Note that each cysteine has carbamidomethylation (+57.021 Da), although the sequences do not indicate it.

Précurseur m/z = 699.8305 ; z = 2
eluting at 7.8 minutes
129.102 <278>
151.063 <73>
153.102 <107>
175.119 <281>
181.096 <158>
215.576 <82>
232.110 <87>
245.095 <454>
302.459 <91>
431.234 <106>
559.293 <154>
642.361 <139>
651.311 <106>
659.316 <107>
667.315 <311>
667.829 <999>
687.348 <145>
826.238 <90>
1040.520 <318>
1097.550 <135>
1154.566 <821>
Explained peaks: y1 +R = 175.12 | y3 +QQ = 431.23 | y4 +Q = 559.29 | y5 +Q = 687.35 | y8 +PQQ = 1040.52 | y9 +G = 1097.55 | y10 +G = 1154.57 | y11 2+ +M(+15.99) = 651.31 | b2 +PM(+15.99) = 245.10 | b2-CH4SO = 181.10 | prec-CH4SO 2+ = 667.83
Leading candidate: PM(+15.99)GGPQQQQQQR
P(correct): 98%
PTMs: oxidation on M2
Chemical formula: C55H91N21O20S
Explained intensity: 73%
Observed mass: 1397.646 Da
Order not shown by the fragments: P5-Q7

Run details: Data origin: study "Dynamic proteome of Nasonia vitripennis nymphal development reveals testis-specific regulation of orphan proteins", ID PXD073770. This one is from Nasonia vitripennis. The peptides result from digestion with trypsin. Run on Q Exactive HF.